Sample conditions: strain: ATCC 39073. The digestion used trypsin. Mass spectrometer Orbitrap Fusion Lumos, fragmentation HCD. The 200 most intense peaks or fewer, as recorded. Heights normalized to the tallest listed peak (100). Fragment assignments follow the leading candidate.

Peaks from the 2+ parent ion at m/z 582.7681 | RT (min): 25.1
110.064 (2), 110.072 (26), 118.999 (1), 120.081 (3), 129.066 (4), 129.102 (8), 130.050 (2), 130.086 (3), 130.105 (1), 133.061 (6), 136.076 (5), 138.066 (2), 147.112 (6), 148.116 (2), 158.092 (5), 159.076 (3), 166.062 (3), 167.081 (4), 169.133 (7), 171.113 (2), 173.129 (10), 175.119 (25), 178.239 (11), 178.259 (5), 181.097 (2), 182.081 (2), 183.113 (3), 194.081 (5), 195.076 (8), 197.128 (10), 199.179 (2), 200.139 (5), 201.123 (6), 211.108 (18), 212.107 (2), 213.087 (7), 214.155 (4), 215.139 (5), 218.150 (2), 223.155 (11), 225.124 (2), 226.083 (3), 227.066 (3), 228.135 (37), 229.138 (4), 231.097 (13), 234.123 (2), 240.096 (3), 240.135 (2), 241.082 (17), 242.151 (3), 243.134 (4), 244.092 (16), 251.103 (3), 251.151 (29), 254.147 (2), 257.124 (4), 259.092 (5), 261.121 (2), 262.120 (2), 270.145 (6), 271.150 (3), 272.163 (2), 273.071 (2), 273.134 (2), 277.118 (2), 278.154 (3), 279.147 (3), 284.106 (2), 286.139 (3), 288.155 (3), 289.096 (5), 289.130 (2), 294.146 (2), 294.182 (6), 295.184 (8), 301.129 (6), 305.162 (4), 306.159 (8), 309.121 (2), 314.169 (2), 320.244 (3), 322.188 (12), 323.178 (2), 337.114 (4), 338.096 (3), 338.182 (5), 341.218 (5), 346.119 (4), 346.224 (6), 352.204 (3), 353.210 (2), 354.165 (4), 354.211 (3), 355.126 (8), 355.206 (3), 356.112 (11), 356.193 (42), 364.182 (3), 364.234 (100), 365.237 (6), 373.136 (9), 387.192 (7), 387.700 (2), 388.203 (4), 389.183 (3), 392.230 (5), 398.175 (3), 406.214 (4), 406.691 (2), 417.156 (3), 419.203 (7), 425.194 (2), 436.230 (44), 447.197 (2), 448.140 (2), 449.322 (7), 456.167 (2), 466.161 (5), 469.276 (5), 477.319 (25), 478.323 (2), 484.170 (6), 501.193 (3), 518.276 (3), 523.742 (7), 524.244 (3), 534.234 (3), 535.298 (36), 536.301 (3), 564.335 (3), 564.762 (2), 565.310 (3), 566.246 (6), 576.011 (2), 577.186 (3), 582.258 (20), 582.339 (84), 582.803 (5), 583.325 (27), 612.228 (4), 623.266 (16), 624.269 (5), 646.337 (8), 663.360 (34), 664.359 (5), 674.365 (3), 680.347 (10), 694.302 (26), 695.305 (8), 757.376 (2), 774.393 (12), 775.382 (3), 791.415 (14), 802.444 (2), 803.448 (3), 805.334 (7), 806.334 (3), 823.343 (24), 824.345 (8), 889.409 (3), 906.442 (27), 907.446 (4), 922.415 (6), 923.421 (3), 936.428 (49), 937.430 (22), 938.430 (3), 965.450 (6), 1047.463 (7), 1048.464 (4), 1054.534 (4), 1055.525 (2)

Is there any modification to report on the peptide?
No, there is none to report.

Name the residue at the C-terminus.
Arginine [R].

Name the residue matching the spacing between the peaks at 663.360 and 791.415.
The spacing of 128.055 matches glutamine (Q), whose residue mass is 128.059.

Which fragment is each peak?
175.119,y(1) +R
322.188,y(2) +F
436.230,y(3) +N
535.298,y(4) +V
663.360,y(5) +Q
791.415,y(6) +Q
906.442,y(7) +D
259.092,b(2) +EE
158.092,y(1)-NH3
305.162,y(2)-NH3
419.203,y(3)-NH3
518.276,y(4)-NH3
774.393,y(6)-NH3
387.700,y(6)-NH3^2
889.409,y(7)-NH3
241.082,b(2)-H2O
356.112,b(3)-H2O
484.170,b(4)-H2O
612.228,b(5)-H2O
231.097,a(2)
355.126,internal EDQ-H2O
356.193,internal QQV
373.136,internal EDQ
501.193,internal EDQQ
120.081,imm(F)
536.301,y(4) isotope
664.359,y(5) isotope
907.446,y(7) isotope

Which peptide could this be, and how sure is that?
1) EEDQQVNFR [99%]
Further peaks fit a co-eluting peptide: VQLEAGC[+57.0215]QMK, 2+, precursor 582.28. Ions: y(1) 147.112, b(2) 228.135, y(2) 278.154, b(3) 341.218, y(3) 406.214, y(4) 566.246, y(5) 623.266, y(6) 694.302, y(7) 823.343, y(8) 936.428